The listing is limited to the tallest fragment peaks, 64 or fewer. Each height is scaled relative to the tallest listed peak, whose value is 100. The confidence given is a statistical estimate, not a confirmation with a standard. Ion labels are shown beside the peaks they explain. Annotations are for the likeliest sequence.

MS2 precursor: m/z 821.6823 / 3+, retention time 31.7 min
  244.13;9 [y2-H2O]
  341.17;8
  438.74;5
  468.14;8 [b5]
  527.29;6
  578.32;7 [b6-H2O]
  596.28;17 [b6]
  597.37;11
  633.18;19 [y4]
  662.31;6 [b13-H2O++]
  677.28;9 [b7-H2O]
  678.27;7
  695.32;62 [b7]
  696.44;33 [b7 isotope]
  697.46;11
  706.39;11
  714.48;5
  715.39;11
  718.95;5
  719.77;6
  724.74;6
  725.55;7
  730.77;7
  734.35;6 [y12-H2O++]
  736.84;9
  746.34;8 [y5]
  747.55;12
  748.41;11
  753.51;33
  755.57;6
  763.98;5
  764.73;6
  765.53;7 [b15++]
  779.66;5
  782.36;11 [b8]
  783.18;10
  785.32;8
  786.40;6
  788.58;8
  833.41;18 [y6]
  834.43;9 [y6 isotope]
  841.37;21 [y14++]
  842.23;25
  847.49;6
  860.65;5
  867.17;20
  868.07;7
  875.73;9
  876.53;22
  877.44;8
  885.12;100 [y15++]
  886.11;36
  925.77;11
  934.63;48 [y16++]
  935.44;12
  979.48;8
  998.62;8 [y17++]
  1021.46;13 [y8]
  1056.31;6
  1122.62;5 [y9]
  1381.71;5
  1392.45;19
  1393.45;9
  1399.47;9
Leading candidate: (pyro)-QGSPDQVSPVSEM(ox)TSTSLY(ph)QDK - 0.99
Modifications: cyclisation to pyroglutamate on the N-terminus, oxidation on M13 and phosphorylation on Y19 | Mass error: +2.2 ppm | Share of listed intensity explained: 49% | Bond coverage: 10 of 21 | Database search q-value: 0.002 | Protein match: Microtubule-associated protein 1B (MAP1B, P46821) | Protein positions: 1436-1457

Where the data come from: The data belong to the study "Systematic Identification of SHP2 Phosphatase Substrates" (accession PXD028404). In terms of species, the sample is from Homo sapiens. Enzyme: trypsin. Which instrument and fragmentation? LTQ Orbitrap Velos and CID. Fragment m/z values are accurate only to about 0.5.